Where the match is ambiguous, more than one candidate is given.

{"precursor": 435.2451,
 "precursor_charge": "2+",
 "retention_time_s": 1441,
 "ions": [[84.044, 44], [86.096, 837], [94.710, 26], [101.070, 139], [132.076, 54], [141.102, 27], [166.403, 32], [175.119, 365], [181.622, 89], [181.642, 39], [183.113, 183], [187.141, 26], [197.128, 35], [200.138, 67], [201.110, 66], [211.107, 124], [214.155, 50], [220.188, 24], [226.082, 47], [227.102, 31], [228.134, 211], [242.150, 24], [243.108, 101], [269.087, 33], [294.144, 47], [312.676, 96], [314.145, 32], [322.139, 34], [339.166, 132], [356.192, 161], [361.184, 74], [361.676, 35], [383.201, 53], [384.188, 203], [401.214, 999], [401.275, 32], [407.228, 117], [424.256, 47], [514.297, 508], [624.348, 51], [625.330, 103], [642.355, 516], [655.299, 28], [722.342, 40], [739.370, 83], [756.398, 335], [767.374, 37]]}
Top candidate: LNQLPER (prob. 99%)
Modified residues: none
Chemical formula: C37H64N12O12
Matched intensity: 81%
Backbone bonds with an ion: 5 of 6
Measured neutral mass: 868.476 Da
What each peak is: 84.044 = E-H2O immonium, 86.096 = L/I immonium, 101.070 = Q immonium, 175.119 = y1, 200.138 = a2, 211.107 = b2-NH3, 214.155 = int(QL-CO), 227.102 = int(PE), 228.134 = b2, 242.150 = int(QL), 243.108 = int(NQ), 312.676 = y5-H2O++, 339.166 = b3-NH3, 356.192 = b3, 383.201 = y3-H2O, 384.188 = y3-NH3, 401.214 = y3, 514.297 = y4, 624.348 = y5-H2O, 625.330 = y5-NH3, 642.355 = y5, 739.370 = y6-NH3, 756.398 = y6

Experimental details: In terms of species, the sample is from Arabidopsis thaliana. Recorded for this sample: genotype: DCS3 overexpression (HA tag); treatment: immunoprecipitation bait DCS3 (HA tag). Protein digestion was performed with trypsin. Note that the data were acquired on Orbitrap Fusion with HCD fragmentation.